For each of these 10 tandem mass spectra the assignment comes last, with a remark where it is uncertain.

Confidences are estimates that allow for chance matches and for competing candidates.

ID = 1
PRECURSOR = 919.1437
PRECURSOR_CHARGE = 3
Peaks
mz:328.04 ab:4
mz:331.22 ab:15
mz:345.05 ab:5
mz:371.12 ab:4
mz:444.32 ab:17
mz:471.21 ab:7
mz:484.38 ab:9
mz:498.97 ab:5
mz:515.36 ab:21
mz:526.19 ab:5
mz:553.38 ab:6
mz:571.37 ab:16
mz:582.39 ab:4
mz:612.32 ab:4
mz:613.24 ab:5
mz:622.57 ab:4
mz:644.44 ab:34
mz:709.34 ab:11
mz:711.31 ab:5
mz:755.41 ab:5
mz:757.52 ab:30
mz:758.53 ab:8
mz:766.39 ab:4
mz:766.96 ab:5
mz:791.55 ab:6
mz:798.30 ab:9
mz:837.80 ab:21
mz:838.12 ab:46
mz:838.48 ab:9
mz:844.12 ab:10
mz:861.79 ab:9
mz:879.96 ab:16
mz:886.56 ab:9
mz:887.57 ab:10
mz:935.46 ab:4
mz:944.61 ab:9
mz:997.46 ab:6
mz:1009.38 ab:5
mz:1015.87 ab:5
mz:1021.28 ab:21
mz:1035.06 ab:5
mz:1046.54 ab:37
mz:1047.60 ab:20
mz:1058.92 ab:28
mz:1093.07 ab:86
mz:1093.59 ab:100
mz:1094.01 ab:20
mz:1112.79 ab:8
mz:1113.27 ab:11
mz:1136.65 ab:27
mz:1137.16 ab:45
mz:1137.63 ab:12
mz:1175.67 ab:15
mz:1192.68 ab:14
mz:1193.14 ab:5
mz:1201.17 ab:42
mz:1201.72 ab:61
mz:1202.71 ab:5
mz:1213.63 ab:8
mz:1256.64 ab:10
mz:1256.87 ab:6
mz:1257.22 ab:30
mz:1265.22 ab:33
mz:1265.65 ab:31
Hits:
  LIQESPTVELKDNLEC[+57.0215]ELEALVGR (0.99)
Modifications: carbamidomethylation on C16
Formula: C118H199N31O42S
Monoisotopic mass: 2754.4110 Da
Cleavages seen: 14 of 23
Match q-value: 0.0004
Species: Mus musculus
Order not shown by the fragments: P6-V8, L10-L14, V22-R24
Fragment ions:
  331.22 y3
  444.32 y4
  484.38 b4
  515.36 y5
  553.38 b5-H2O
  571.37 b5
  644.44 y6
  757.52 y7
  758.53 y7 isotope
  844.12 y22³⁺
  879.96 y15²⁺
  886.56 y8
  944.61 y16²⁺
  997.46 b9
  1046.54 y9
  1047.60 y9 isotope
  1093.07 y19²⁺
  1136.65 y20²⁺
  1175.67 y10
  1201.17 y21²⁺
  1265.22 y22²⁺

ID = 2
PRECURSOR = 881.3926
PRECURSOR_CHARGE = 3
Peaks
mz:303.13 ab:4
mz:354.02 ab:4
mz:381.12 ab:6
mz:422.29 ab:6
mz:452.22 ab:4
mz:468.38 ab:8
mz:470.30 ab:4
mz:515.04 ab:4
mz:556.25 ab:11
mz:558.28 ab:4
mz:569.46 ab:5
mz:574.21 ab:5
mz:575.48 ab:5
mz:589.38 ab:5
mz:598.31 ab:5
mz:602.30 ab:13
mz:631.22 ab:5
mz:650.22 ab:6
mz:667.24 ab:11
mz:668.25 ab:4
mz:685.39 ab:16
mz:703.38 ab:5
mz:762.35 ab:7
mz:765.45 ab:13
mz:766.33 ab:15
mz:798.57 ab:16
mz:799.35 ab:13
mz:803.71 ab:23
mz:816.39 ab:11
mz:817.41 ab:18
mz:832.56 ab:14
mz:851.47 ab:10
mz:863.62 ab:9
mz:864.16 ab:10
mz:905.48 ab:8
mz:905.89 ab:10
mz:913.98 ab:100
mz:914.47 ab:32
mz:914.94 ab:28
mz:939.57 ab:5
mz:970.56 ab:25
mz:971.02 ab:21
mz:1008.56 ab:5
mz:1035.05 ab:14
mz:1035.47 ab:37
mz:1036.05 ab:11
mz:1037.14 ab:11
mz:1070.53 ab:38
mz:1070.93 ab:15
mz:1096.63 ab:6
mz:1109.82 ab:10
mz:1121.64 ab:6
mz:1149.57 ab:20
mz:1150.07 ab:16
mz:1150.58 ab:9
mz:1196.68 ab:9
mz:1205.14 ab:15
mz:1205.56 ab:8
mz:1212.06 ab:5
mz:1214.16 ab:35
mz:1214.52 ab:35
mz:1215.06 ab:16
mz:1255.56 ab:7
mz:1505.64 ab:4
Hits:
  SQEGTAEIPAEC[+57.0215]QEEHSKTPEER (0.90)
Modifications: carbamidomethylation on C12
Formula: C106H168N32O45S
Monoisotopic mass: 2641.1562 Da
Cleavages seen: 8 of 22
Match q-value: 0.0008
Species: Mus musculus
Order not shown by the fragments: S1-Q2, G4-T5, P9-E11, C12-K18, T19-R23
Fragment ions:
  556.25 b6-H2O
  574.21 b6
  631.22 y5
  685.39 y11²⁺ or b7-H2O
  703.38 b7
  765.45 y12²⁺
  816.39 b8
  913.98 y15²⁺
  970.56 y16²⁺
  1035.05 y17²⁺
  1070.53 y18²⁺
  1149.57 y20²⁺
  1205.14 y21-H2O²⁺
  1214.52 y21²⁺
  1255.56 b12-H2O

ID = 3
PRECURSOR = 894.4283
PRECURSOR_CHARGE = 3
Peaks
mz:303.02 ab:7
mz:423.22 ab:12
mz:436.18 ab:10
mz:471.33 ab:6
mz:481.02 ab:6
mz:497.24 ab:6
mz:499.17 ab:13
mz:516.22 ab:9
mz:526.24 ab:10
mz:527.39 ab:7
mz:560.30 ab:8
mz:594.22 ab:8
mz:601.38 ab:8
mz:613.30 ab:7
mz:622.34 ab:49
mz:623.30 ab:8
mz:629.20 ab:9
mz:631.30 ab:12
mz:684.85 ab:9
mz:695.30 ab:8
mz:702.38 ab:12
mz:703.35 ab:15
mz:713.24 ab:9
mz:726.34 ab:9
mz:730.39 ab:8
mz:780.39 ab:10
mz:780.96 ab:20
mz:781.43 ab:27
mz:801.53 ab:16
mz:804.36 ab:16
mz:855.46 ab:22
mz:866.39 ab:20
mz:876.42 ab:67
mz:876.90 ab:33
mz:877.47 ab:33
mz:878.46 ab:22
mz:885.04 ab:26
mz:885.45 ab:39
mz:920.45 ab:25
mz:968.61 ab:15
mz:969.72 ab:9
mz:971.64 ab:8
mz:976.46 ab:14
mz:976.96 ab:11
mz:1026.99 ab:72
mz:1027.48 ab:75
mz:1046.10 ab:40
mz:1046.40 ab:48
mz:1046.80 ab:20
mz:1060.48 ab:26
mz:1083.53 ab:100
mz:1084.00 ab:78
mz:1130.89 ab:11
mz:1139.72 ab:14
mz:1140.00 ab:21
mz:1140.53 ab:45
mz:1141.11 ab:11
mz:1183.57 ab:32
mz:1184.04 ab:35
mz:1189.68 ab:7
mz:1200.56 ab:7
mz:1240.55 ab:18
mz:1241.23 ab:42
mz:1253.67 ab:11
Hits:
  NSNSLLTLDELIDQDDC[+57.0215]IPHSGPK (0.90)
Modifications: carbamidomethylation on C17
Formula: C112H181N31O43S
Monoisotopic mass: 2680.2650 Da
Cleavages seen: 10 of 23
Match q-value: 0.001
Order not shown by the fragments: N1-S2, L8-L11, Q14-I18, P19-K24
Fragment ions:
  499.17 b5-NH3
  516.22 b5
  622.34 y6
  623.30 y6 isotope
  629.20 b6
  684.85 y12²⁺
  702.38 a7
  730.39 b7
  885.04 b16-H2O²⁺
  976.46 y17²⁺
  1027.48 y18²⁺
  1083.53 y19²⁺
  1140.53 y20²⁺
  1184.04 y21²⁺
  1200.56 b11
  1240.55 y22²⁺
  1253.67 y11

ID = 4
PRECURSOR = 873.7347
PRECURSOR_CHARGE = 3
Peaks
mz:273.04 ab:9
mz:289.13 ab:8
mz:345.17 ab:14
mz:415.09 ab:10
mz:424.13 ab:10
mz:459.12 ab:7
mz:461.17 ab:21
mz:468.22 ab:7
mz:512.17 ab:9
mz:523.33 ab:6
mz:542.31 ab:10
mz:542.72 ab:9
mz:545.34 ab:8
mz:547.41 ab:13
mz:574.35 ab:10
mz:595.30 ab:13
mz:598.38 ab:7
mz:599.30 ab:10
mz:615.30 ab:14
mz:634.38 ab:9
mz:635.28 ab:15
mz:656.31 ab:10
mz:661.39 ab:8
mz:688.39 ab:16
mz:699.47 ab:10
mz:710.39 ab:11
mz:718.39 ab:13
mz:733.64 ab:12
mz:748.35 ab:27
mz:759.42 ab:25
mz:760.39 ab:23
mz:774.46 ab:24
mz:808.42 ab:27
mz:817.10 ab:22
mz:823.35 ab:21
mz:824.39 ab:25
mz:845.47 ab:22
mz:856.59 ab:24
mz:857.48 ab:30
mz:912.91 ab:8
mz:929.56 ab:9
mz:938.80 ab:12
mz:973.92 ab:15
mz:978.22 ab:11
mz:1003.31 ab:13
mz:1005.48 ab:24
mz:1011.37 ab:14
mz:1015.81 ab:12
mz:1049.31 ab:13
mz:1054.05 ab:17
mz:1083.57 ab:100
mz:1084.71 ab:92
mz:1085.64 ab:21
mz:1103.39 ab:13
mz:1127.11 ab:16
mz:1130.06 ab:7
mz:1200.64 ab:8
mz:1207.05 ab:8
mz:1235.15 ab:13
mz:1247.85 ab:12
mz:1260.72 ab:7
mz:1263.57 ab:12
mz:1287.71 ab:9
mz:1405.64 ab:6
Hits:
  DMQEMLQEPSFSLPYWNFATGK (0.90)
Modifications: none
Formula: C119H171N27O36S2
Monoisotopic mass: 2618.1821 Da
Cleavages seen: 7 of 21
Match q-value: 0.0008
Species: Mus musculus
Order not shown by the fragments: D1-M5, Q7-E8, S10-L13, P14-Y15, W16-N17, F18-K22
Fragment ions:
  523.33 y5
  542.31 y9²⁺
  635.28 b5
  748.35 b6
  759.42 y13²⁺
  823.35 y7
  1005.48 b8
  1083.57 y9
  1405.64 b12-H2O

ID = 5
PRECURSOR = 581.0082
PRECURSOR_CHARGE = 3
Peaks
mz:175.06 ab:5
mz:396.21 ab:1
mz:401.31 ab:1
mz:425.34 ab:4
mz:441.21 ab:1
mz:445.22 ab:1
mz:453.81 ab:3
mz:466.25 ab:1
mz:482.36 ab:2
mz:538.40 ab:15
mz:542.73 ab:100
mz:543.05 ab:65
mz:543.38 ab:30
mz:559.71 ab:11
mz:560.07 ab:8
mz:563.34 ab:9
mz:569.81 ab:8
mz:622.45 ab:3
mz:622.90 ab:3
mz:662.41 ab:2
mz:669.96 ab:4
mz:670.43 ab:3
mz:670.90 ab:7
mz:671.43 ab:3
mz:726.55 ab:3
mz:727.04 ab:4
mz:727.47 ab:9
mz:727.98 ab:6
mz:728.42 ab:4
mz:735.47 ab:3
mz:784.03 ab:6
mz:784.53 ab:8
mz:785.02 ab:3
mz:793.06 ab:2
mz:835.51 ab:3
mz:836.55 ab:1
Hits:
  RKPGVSPLLASPSYIR (0.90)
Modifications: none
Formula: C79H133N23O21
Monoisotopic mass: 1740.0046 Da
Cleavages seen: 3 of 15
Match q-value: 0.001
Species: Mus musculus
Order not shown by the fragments: R1-L8, L9-Y14
Fragment ions:
  175.06 y1
  453.81 y8²⁺
  538.40 y4 or b5
  671.43 y13-H2O²⁺
  727.47 b14²⁺
  835.51 b8
  836.55 b8 isotope

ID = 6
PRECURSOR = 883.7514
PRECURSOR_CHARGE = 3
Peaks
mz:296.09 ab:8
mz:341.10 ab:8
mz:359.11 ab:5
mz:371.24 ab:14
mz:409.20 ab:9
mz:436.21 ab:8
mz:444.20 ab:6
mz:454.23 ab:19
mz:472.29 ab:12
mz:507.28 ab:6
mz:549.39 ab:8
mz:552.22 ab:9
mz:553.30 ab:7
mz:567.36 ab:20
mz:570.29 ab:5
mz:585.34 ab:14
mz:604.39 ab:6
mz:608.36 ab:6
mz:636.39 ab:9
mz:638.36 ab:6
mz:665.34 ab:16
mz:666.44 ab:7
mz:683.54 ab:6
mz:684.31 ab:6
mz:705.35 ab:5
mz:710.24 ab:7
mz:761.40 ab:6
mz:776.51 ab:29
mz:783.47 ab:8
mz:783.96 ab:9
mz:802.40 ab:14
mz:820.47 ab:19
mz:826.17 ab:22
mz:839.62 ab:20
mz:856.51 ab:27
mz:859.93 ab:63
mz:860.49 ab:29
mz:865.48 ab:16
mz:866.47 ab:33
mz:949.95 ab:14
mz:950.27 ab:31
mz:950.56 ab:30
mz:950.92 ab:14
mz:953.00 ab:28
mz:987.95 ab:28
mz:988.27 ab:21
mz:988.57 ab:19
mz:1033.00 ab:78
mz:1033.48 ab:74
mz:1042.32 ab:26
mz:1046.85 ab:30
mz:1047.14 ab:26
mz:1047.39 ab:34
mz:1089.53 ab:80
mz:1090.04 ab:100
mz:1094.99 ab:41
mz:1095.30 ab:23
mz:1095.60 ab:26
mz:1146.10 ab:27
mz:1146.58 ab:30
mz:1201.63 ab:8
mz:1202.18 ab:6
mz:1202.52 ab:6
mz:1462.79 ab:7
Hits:
  TGSLLLC[+57.0215]EGPC[+57.0215]C[+57.0215]GAFHLAC[+57.0215]LGLSR (0.90)
Modifications: carbamidomethylation on C7, carbamidomethylation on C11, carbamidomethylation on C12 and carbamidomethylation on C19
Formula: C111H181N33O34S4
Monoisotopic mass: 2648.2332 Da
Cleavages seen: 7 of 23
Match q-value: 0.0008
Species: Mus musculus
Order not shown by the fragments: T1-L4, E8-G9, P10-L17, C19-R24
Fragment ions:
  341.10 b4-H2O
  359.11 b4
  444.20 a5
  454.23 b5-H2O
  472.29 b5
  567.36 b6-H2O
  585.34 b6
  705.35 y6
  776.51 y7
  802.40 y21³⁺ or y14-H2O²⁺
  856.51 b8-H2O
  859.93 y15²⁺
  953.00 y17²⁺
  1033.00 y18²⁺
  1089.53 y19²⁺
  1146.10 y20²⁺

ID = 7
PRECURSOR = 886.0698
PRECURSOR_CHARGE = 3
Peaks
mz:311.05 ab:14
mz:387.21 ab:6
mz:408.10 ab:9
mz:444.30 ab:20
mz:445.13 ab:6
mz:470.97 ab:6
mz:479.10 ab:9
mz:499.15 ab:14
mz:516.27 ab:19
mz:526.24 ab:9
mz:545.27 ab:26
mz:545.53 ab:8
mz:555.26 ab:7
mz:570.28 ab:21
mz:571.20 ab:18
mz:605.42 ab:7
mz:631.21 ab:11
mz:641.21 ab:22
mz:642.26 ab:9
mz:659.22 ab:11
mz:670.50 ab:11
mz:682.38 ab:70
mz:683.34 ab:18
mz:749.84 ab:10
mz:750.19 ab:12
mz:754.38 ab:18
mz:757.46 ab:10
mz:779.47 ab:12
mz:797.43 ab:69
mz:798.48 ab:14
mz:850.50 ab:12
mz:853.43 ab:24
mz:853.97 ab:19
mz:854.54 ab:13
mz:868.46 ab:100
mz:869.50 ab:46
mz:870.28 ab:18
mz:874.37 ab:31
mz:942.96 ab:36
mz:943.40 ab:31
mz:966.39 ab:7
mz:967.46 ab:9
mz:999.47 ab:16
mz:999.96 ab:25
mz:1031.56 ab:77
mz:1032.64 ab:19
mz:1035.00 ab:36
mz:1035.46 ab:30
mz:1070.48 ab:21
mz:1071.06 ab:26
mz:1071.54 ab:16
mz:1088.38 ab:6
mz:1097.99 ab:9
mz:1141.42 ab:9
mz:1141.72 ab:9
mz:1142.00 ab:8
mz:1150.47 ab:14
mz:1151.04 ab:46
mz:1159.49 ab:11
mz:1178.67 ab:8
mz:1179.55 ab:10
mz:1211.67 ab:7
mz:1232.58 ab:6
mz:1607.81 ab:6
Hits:
  EGGLC[+57.0215]AALKEEC[+57.0215]C[+57.0215]FYADHTGLVR (0.50)
  EGGLC[+57.0215]AALKEEC[+57.0215]C[+57.0215]FYADHTGIVR (0.50)
Fragment ions, taking the likeliest candidate:
  387.21 y3
  444.30 y4
  445.13 y4 isotope
  499.15 b5-H2O
  516.27 y9²⁺
  545.27 y5
  570.28 b6-H2O
  641.21 b7-H2O
  642.26 b7-H2O isotope
  659.22 b7
  682.38 y6
  683.34 y6 isotope
  750.19 y12²⁺
  754.38 b8-H2O
  757.46 b20³⁺
  779.47 y7-H2O
  797.43 y7
  798.48 y7 isotope
  850.50 y8-H2O
  868.46 y8
  869.50 y8 isotope
  942.96 y15²⁺
  999.96 y16²⁺
  1031.56 y9
  1032.64 y9 isotope
  1035.00 y17²⁺
  1070.48 y18²⁺
  1097.99 b19-H2O²⁺
  1141.72 y19-H2O²⁺
  1150.47 y19²⁺
  1178.67 y10
  1232.58 b22-H2O²⁺
  1607.81 b14-H2O

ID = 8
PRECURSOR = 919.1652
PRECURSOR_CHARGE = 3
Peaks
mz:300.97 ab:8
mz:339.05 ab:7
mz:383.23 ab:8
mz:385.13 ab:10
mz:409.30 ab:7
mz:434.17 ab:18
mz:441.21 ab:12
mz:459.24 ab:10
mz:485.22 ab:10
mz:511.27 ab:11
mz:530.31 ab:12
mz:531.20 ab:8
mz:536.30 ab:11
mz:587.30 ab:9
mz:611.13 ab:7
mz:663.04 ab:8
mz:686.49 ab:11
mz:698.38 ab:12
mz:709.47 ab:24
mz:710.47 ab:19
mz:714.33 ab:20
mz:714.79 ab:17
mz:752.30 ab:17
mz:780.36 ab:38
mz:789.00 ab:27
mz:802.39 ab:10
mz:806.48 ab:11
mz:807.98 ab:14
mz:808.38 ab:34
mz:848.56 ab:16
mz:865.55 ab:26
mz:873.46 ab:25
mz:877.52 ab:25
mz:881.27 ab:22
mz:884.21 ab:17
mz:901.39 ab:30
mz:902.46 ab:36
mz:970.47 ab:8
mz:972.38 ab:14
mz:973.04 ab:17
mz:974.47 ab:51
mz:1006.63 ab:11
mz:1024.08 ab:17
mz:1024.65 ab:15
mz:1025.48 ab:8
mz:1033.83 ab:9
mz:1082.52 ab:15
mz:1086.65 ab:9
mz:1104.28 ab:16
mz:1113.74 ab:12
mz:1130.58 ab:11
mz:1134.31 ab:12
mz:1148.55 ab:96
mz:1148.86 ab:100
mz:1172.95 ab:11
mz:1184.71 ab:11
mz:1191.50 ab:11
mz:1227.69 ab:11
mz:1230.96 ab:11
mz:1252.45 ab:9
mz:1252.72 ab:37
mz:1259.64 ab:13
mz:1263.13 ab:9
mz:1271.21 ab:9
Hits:
  LAAAAVLVVGC[+57.0215]GGLGC[+57.0215]PLAQYLAAAGVGR (0.90)
Modifications: carbamidomethylation on C11 and carbamidomethylation on C16
Formula: C121H203N35O34S2
Monoisotopic mass: 2754.4673 Da
Cleavages seen: 12 of 28
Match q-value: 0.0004
Species: Mus musculus
Order not shown by the fragments: L1-V6, L7-V8, C11-G12, G13-L14, G15-Q20, L22-A23, G26-V27, G28-R29
Fragment ions:
  459.24 y5
  530.31 y6
  709.47 b8
  714.33 y8
  752.30 y15²⁺
  865.55 b10
  877.52 y9
  974.47 y20²⁺
  1024.08 y21²⁺
  1082.52 b12
  1113.74 b23²⁺
  1130.58 y23²⁺
  1148.86 b24²⁺
  1184.71 b25²⁺
  1252.72 b14
  1263.13 b27²⁺

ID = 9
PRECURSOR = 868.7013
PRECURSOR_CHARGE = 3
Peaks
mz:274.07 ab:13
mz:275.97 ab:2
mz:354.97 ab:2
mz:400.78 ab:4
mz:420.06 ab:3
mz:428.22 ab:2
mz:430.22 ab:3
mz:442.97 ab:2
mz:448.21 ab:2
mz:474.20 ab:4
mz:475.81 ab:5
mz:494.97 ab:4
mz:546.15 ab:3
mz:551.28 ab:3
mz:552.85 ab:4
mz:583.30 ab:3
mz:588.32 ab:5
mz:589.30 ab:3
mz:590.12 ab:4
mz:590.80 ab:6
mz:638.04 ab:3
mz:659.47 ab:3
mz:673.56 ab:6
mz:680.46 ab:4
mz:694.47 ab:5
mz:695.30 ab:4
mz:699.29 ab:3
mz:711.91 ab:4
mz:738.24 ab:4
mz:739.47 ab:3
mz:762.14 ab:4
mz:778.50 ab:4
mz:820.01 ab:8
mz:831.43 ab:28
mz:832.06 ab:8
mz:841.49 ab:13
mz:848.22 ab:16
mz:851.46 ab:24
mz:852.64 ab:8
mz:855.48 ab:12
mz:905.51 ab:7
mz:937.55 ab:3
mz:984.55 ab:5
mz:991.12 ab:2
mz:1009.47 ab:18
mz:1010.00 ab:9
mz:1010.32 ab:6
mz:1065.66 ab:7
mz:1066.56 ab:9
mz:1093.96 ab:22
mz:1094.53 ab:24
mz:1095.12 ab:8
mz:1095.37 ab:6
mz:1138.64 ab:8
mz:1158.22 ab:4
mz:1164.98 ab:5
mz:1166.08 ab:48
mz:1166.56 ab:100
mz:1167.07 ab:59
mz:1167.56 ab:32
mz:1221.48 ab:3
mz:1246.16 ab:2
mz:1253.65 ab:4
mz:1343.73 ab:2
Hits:
  IC[+57.0215]GSGLNSDMM[+15.9949]ENNKEEGASTSEK (0.45)
  IC[+57.0215]GSGLNSDM[+15.9949]MENNKEEGASTSEK (0.45)
Species: Mus musculus
Fragment ions, taking the likeliest candidate:
  274.07 b2
  551.28 y5
  588.32 b6
  711.91 y13²⁺
  831.43 y23³⁺
  937.55 y9
  1093.96 y20²⁺
  1164.98 b22²⁺
  1166.08 y22²⁺
  1246.16 y23²⁺

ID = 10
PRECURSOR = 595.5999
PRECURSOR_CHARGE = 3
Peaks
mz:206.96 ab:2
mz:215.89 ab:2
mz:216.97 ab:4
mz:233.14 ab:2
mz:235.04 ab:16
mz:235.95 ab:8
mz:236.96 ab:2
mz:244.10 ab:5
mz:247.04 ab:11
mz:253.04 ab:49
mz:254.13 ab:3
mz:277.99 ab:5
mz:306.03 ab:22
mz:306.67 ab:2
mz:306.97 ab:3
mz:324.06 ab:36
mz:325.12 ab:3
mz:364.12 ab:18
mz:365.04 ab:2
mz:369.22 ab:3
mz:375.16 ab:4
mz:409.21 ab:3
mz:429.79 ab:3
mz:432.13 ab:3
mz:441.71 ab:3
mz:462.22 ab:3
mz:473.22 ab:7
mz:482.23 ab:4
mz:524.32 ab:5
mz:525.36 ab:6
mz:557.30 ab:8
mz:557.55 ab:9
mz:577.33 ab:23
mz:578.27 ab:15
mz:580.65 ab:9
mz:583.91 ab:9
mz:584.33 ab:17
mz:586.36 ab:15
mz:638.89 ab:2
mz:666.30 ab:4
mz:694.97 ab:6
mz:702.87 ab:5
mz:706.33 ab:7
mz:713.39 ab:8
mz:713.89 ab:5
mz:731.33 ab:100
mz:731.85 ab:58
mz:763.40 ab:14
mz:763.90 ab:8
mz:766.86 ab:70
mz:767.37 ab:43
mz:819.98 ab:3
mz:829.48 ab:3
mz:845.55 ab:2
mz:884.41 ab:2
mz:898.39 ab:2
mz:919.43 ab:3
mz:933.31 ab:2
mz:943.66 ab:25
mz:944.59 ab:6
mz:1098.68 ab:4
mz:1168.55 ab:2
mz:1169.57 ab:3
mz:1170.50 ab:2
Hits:
  DHAPERPFVC[+57.0215]PDC[+57.0215]GK (0.90)
Modifications: carbamidomethylation on C10 and carbamidomethylation on C13
Formula: C75H113N23O24S2
Monoisotopic mass: 1783.7770 Da
Cleavages seen: 7 of 14
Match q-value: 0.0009
Species: Mus musculus
Order not shown by the fragments: P4-R6, P7-V9, C10-D12, C13-G14
Fragment ions:
  235.04 b2-H2O
  253.04 b2
  306.03 b3-H2O
  324.06 b3
  364.12 y3
  365.04 y3 isotope
  462.22 y4-NH3
  525.36 b9²⁺
  557.55 y14³⁺
  706.33 b6
  731.33 y12²⁺
  766.86 y13²⁺
  819.98 b14²⁺

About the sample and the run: The sample was prepared from Mus musculus. The study asks how the HVJ envelope (inactivated Sendai virus particle) connects apolipoprotein D to systemic anti-tumour effects. Proteins near GFP-tagged Apod were labelled by in situ proximity biotinylation in B16F10 melanoma cells with tetracycline-inducible GFP-Apod, then identified by mass spectrometry. The proteins had been digested by trypsin. Instrument of acquisition: LTQ Orbitrap Elite. The fragment scans are low resolution (about ±0.5 m/z).